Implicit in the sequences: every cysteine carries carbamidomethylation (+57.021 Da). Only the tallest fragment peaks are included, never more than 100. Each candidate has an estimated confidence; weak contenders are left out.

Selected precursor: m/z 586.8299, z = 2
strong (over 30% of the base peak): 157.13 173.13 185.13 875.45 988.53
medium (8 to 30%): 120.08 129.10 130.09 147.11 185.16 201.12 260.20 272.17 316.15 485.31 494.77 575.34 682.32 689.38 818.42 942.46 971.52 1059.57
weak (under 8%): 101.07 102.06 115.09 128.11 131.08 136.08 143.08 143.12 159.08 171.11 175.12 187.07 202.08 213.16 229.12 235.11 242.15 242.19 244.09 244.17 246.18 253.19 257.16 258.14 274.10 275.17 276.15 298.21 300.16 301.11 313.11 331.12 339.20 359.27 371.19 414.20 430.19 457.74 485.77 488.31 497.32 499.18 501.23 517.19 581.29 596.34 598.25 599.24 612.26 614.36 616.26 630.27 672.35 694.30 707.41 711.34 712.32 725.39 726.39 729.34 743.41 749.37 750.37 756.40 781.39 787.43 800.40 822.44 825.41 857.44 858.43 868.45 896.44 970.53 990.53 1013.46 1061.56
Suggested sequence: LALGENSEVLK [firm, 99%]
Mods: none | Elemental formula: C51H89N13O18 | Theoretical neutral mass: 1171.6449 Da | Source protein: Aspartate aminotransferase, mitochondrial (GOT2, P00505) | Organism: Homo sapiens | Measured neutral mass: 1171.645 Da
Assigned peaks: 147.11 y1, 260.20 y2, 359.27 y3, 488.31 y4, 575.34 y5, 689.38 y6, 818.42 y7, 875.45 y8, 988.53 y9, 494.77 y9^2, 1059.57 y10, 185.13 b2, 298.21 b3, 129.10 y1-18, 130.09 y1-17, 242.19 y2-18, 672.35 y6-17, 857.44 y8-18, 970.53 y9-18, 485.77 y9-18^2, 896.44 b9-17, 157.13 a2, 143.12 internal-LG-28, 159.08 internal-GE-28, 171.11 internal-LG, 185.16 internal-VL-28, 187.07 internal-GE, 201.12 internal-EV-28, 202.08 internal-NS, 213.16 internal-VL, 229.12 internal-EV, 242.15 internal-ALG, 244.09 internal-EN, 300.16 internal-LGE, 301.11 internal-GEN, 313.11 internal-ENS-18, 316.15 internal-SEV, 331.12 internal-ENS, 371.19 internal-ALGE, 414.20 internal-LGEN, 430.19 internal-NSEV, 102.06 E immonium

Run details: Source organism: Homo sapiens. Sample details: method: Q Exactive, LC-MS/MS. Precursor fragmentation: HCD.